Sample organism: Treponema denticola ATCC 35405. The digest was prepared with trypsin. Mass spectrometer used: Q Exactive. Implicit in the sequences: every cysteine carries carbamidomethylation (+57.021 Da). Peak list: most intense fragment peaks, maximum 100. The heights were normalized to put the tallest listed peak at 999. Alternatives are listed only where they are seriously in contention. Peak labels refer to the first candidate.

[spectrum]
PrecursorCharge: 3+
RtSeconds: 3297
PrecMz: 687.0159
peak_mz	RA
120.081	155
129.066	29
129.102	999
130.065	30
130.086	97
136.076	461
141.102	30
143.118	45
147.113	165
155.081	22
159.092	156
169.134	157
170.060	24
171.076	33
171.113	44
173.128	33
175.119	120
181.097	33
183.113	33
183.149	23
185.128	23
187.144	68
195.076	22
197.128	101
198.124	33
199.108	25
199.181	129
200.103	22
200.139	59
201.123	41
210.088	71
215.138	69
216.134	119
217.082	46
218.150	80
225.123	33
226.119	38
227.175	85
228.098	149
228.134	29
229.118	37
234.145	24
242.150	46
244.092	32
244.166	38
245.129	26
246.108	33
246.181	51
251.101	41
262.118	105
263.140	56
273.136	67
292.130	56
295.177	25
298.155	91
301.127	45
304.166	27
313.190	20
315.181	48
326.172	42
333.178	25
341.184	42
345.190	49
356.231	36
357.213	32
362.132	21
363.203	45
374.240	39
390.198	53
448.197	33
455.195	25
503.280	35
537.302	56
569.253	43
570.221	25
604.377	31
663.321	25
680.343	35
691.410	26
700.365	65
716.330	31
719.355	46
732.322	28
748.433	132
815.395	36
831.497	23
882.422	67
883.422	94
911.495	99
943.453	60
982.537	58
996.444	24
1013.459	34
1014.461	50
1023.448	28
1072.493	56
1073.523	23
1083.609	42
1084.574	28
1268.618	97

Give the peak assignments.
147.113 is y1, 246.181 is y2, 374.240 is y3, 537.302 is y4, 700.365 is y5, 815.395 is y6, 943.453 is y8, 1072.493 is y9, 1268.618 is y11, 216.134 is b2, 363.203 is b3, 663.321 is b5, 680.343 is b12^2+, 129.102 is y1-H2O, 130.086 is y1-NH3, 356.231 is y3-H2O, 357.213 is y3-NH3, 198.124 is b2-H2O, 199.108 is b2-NH3, 345.190 is b3-H2O, 244.092 is internal GAD, 326.172 is internal PVE, 448.197 is internal FNW, 455.195 is internal YYQ, 569.253 is internal PVEGAD, 570.221 is internal DYYQ, 120.081 is immonium F, 136.076 is immonium Y, 159.092 is immonium W

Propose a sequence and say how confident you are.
{"SKFNWKPVEGADYYQVK": "secure, 99%"}